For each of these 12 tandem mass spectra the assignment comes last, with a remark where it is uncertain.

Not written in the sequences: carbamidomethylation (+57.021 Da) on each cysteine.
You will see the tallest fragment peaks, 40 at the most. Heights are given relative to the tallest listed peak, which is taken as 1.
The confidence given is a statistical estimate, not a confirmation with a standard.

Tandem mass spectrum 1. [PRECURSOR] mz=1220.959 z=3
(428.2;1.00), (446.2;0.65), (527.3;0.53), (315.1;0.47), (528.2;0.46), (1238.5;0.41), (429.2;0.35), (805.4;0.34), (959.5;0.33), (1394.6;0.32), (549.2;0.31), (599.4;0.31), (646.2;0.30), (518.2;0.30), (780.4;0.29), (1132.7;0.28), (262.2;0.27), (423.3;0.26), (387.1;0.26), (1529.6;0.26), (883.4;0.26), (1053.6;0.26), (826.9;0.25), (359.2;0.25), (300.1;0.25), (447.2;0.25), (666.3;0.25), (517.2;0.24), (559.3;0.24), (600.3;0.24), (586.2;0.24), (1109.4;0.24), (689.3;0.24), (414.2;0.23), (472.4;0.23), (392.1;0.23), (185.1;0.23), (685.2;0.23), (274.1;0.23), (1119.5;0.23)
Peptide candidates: unknown
Precursor neutral mass: 3659.855 Da

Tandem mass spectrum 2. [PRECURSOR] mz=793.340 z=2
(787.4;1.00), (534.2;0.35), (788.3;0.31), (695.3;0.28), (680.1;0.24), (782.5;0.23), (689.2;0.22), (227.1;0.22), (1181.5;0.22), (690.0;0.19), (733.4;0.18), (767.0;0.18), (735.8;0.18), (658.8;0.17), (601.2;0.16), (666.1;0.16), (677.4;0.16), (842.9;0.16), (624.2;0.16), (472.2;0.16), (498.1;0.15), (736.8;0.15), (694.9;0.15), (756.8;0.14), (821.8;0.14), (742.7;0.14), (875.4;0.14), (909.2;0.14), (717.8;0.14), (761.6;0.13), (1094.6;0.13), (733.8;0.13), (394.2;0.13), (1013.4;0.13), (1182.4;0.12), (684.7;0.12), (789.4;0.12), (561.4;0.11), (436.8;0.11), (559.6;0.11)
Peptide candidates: no peptide assigned
Precursor neutral mass: 1584.665 Da

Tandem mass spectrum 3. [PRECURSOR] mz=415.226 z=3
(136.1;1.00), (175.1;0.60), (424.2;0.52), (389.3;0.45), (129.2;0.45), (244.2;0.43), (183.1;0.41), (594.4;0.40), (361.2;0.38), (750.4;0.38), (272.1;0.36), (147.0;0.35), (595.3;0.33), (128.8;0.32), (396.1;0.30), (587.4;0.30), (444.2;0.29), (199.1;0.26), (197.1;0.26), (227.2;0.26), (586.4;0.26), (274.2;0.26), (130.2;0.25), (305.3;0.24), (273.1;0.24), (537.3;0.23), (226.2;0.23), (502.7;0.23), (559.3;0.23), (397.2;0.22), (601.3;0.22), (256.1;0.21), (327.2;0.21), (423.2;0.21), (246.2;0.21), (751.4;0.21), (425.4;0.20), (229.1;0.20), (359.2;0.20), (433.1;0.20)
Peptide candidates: unidentified
Precursor neutral mass: 1242.656 Da

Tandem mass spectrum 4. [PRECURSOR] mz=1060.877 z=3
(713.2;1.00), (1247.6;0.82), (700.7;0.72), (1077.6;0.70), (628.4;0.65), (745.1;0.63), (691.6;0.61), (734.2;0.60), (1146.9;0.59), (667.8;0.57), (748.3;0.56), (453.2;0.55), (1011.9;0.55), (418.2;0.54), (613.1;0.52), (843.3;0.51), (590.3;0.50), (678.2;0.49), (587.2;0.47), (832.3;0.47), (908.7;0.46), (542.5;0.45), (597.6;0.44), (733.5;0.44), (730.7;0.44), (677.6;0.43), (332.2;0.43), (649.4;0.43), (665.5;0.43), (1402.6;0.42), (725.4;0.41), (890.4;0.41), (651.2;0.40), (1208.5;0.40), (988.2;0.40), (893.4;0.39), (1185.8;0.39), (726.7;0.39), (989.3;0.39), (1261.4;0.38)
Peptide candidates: not identified
Precursor neutral mass: 3179.609 Da

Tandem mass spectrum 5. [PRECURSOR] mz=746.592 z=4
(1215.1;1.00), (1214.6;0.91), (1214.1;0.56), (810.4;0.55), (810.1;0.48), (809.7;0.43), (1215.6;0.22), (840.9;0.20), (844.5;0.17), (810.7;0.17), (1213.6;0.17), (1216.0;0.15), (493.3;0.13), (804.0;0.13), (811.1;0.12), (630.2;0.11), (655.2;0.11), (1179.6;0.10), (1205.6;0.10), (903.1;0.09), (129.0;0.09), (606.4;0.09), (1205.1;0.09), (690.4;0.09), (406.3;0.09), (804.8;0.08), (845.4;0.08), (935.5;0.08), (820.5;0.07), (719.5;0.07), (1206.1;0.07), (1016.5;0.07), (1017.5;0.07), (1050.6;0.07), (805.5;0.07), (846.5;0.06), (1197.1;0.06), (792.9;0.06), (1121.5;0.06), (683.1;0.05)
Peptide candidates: no confident match
Precursor neutral mass: 2982.339 Da

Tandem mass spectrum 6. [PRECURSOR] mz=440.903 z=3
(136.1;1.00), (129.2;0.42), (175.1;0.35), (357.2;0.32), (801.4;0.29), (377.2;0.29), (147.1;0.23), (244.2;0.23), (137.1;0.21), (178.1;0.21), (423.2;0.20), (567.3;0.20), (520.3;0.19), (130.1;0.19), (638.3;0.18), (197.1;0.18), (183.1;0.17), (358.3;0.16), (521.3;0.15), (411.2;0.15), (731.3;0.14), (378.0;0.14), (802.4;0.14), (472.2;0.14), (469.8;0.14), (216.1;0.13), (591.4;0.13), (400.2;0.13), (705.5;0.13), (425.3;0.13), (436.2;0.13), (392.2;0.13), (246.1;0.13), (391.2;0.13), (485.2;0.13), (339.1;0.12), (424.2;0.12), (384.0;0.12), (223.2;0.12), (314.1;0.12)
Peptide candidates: {"YSQTHLAYPIK": 0.75}
Precursor neutral mass: 1319.687 Da
Assignments: 147.1 = y1+; 357.2 = y3+; 520.3 = y4+; 591.4 = y5+; 472.2 = y8++; 801.4 = b7+; 129.2 = y1-H2O+; 339.1 = y3-H2O+; 223.2 = a2+; 136.1 = imm(Y); 802.4 = b7+ 13C

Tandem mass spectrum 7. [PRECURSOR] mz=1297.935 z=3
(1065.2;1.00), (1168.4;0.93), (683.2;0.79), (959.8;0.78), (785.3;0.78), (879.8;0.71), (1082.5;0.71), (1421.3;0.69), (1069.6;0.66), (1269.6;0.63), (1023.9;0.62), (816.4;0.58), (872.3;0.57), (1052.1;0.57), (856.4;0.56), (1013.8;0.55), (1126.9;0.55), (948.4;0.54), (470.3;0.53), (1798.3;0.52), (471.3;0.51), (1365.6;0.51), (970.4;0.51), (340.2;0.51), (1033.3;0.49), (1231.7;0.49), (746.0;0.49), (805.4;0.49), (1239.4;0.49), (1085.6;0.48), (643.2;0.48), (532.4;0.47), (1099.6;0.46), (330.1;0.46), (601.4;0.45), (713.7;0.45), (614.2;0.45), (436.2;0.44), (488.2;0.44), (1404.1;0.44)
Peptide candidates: unknown
Precursor neutral mass: 3890.783 Da

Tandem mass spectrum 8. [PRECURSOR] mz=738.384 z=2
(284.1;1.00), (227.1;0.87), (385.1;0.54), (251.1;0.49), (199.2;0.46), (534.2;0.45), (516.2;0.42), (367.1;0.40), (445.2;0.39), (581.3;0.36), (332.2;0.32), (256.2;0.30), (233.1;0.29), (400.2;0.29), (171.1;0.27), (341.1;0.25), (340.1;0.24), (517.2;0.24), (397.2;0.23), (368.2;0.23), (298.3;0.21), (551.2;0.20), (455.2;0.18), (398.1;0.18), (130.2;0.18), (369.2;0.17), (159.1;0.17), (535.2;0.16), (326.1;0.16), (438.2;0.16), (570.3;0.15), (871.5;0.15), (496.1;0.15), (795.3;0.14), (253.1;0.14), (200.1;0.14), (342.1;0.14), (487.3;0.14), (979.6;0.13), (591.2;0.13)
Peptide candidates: not identified
Precursor neutral mass: 1474.753 Da

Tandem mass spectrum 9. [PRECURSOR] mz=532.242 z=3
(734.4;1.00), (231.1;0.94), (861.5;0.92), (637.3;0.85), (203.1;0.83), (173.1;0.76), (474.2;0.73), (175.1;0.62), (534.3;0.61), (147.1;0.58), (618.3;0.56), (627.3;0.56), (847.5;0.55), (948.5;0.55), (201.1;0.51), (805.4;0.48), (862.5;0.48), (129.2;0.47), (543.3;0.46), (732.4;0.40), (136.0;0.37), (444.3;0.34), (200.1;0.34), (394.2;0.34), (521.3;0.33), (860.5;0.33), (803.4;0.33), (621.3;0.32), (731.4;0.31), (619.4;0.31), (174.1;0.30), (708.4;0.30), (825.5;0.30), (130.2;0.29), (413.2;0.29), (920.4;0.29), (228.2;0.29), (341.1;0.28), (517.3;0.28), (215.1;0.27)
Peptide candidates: no peptide assigned
Precursor neutral mass: 1593.704 Da

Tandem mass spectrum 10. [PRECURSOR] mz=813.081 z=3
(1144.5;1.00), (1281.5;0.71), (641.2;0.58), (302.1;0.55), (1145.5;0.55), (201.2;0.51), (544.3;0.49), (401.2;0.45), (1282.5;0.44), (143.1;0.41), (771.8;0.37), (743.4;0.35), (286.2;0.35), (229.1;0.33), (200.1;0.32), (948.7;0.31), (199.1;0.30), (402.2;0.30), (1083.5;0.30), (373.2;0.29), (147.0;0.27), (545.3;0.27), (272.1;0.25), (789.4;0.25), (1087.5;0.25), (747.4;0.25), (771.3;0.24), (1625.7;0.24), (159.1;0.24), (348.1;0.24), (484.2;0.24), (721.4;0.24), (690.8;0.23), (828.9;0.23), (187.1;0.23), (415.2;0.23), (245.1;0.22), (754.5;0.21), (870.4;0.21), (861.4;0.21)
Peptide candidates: unidentified
Precursor neutral mass: 2436.221 Da

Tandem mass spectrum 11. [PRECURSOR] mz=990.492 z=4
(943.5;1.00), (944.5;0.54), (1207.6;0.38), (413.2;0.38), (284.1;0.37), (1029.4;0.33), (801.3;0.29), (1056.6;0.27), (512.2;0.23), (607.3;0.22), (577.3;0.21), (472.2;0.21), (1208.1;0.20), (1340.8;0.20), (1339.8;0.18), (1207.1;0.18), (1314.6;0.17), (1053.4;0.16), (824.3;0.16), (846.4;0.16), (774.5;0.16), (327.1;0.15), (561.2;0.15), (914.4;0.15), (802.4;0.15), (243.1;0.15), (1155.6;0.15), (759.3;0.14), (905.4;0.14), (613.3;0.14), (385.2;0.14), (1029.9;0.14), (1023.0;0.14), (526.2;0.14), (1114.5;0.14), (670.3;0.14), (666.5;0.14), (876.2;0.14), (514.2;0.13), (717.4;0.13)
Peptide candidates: unassigned
Precursor neutral mass: 3957.939 Da

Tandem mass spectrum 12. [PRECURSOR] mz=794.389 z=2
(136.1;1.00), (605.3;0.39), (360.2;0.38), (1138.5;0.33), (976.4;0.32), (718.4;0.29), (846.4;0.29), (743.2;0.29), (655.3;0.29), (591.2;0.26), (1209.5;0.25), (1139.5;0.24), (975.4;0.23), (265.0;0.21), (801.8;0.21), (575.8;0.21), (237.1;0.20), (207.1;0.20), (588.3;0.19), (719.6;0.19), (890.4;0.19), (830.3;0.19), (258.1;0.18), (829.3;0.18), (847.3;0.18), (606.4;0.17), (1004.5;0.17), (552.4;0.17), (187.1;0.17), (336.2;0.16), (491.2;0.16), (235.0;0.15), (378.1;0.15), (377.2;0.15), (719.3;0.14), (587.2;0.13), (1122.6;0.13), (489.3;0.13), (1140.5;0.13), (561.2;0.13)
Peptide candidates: {"LTYAYEQLNNTEK isolated at M+1": 0.90}
Explained intensity: 57% | Precursor neutral mass: 1586.763 Da (M+1 peak)
Assignments: 377.2 = y3+; 491.2 = y4+; 605.3 = y5+; 718.4 = y6+; 846.4 = y7+; 975.4 = y8+; 1138.5 = y9+; 1209.5 = y10+; 378.1 = b3+; 258.1 = y2-H2O+; 587.2 = y5-H2O+; 588.3 = y5-NH3+; 829.3 = y7-NH3+; 187.1 = a2+; 360.2 = b3-H2O+ or y6++; 136.1 = imm(Y); 606.4 = y5+ 13C; 719.3 = y6+ 13C; 847.3 = y7+ 13C; 1139.5 = y9+ 13C

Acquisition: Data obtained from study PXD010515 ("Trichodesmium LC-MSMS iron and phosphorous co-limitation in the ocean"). Organism of origin: Trichodesmium erythraeum IMS101. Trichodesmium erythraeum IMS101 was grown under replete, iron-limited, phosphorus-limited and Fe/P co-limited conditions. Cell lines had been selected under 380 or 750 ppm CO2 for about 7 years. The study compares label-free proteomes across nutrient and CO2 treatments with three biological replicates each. Experimental condition: strain: IMS101. Proteins were digested with trypsin. Instrument for these spectra: Orbitrap Fusion. Expect fragment mass errors of up to 0.5 m/z.